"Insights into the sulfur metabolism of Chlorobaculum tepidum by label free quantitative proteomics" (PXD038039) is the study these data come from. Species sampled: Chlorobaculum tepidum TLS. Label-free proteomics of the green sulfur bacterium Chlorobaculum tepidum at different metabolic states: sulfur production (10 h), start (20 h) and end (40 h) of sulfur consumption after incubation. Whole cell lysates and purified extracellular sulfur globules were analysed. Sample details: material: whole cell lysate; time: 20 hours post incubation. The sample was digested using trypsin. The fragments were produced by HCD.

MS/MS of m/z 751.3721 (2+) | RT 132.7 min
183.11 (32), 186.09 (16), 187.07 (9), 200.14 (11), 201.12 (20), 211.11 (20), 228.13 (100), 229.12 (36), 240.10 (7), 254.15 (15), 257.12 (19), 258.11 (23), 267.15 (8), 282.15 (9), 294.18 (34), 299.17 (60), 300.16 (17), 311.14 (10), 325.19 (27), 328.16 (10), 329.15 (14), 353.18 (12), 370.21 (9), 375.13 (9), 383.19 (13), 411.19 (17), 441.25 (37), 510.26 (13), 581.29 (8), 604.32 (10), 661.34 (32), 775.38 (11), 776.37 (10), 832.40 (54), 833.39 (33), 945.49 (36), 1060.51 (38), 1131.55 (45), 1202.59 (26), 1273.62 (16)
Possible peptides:
- LNAAADLGNGYFFK picked at isotope +1 (confidence 0.90)
Chemical formula: C70H101N17O20; Monoisotopic mass: 1499.7409 Da; Protein match: Uncharacterized protein (CT1804, Q8KBI3); Organism: Chlorobaculum tepidum; Precursor neutral mass: 1500.730 Da (M+1 peak); Residues the ladder does not order: L1-N2, F13-K14
Marked peaks: int NA (186.09), int AD (187.07), a2 (200.14), int DL-CO (201.12), b2-NH3 (211.11), b2 (228.13), int DL (229.12), int NAA (257.12), int AAD (258.11), b3-NH3 (282.15), y2 (294.18), b3 (299.17), int ADL (300.16), int NAAA (328.16), int AAAD (329.15), b4-NH3 (353.18), b4 (370.21), b5 (441.25), y4 (604.32), y5 (661.34), y6 (775.38), y7 (832.40), y8 (945.49), b11 (1060.51), y10 (1131.55), y11 (1202.59), y12 (1273.62)